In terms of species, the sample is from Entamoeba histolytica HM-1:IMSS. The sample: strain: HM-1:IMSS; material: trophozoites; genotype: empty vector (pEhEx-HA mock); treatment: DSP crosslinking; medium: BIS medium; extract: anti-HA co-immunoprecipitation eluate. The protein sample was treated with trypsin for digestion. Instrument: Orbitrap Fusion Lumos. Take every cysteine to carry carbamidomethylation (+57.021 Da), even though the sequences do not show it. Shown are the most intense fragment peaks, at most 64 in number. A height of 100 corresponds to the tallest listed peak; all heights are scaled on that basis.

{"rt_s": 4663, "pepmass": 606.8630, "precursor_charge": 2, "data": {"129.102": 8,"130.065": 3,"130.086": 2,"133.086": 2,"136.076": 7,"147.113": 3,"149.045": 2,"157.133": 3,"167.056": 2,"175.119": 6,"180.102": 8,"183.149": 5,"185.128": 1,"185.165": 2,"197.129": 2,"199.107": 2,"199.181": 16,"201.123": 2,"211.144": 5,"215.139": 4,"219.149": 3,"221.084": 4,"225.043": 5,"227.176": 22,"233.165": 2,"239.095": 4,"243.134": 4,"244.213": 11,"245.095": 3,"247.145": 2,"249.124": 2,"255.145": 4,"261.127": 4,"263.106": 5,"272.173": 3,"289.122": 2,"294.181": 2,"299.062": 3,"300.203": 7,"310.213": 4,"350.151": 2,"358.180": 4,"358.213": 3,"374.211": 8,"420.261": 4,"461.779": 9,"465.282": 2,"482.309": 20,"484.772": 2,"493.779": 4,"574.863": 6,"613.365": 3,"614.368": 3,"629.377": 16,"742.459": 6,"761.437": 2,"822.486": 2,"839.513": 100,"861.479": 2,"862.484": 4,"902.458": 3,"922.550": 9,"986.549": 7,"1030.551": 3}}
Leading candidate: ILM(ox)PLFPLPR
Reliability: high
Calculated monoisotopic mass: 1211.7100 Da | Precursor mass error: +1.2 ppm | Bonds covered: 7 of 9 | From protein: CUE domain-containing protein (EHI_006830, C4M0F6) | Neutral mass: 1211.711 Da | Residues whose order the peaks leave open: P7-L8
Identified fragments: 839.513 (y(7)), 227.176 (b(2)), 482.309 (y(4)), 629.377 (y(5)), 199.181 (a(2)), 922.550 (y(8)-CH4SO), 461.779 (y(8)-CH4SO(2+)), 374.211 (b(3)), 986.549 (y(8)), 574.863 (precursor-CH4SO(2+)), 175.119 (y(1)), 742.459 (y(6)), 211.144 (internal-PL), 183.149 (internal-PL-CO), 255.145 (y(2)-NH3), 358.180 (internal-LM(ox)P), 493.779 (y(8)(2+)), 261.127 (internal-LM(ox)), 310.213 (b(3)-CH4SO), 420.261 (y(7)(2+)), 272.173 (y(2)), 358.213 (internal-PLF), 245.095 (internal-M(ox)P), 822.486 (y(7)-NH3), 465.282 (y(4)-NH3)